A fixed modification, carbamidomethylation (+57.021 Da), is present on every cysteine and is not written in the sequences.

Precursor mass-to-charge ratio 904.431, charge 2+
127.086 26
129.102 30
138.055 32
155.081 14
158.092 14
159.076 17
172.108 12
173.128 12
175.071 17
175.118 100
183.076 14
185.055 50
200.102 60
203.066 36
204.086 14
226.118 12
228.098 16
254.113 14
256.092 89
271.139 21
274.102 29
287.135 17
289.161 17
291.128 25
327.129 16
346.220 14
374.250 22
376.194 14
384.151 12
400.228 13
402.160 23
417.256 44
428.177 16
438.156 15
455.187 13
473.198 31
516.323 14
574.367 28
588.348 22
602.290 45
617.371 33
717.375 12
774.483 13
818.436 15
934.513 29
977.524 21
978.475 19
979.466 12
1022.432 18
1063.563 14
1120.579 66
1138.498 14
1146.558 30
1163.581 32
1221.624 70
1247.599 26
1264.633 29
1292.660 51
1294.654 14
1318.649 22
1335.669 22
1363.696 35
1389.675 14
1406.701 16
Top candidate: DSAQAATGECTVTVAK[+43.0058]R [0.90]
PTMs: carbamylation on K16 | Molecular formula: C71H122N24O29S | Backbone bonds with an ion: 12 of 16 | Source protein: Kininogen-1 (KNG1, A0A6I9IV69) | Observed mass: 1806.847 Da | Residues the ladder does not order: D1-S2, G8-E9, C10-V12
Assignments: 158.092 [y1-NH3], 159.076 [SA internal], 172.108 [AQ-CO internal], 175.071 [a2], 175.118 [y1], 185.055 [b2-H2O], 200.102 [AQ internal], 203.066 [b2], 256.092 [b3-H2O], 271.139 [AQA internal], 274.102 [b3], 287.135 [SAQ internal], 346.220 [y2], 384.151 [b4-H2O], 400.228 [y3-NH3], 402.160 [b4], 417.256 [y3], 455.187 [b5-H2O], 473.198 [b5], 516.323 [y4], 617.371 [y5], 977.524 [y8], 1146.558 [y10-NH3], 1163.581 [y10], 1247.599 [y11-NH3], 1264.633 [y11], 1318.649 [y12-NH3], 1335.669 [y12], 1389.675 [y13-NH3], 1406.701 [y13]

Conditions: Sample species: Vicugna pacos. Cleaved with trypsin. Measured on Q Exactive (HCD).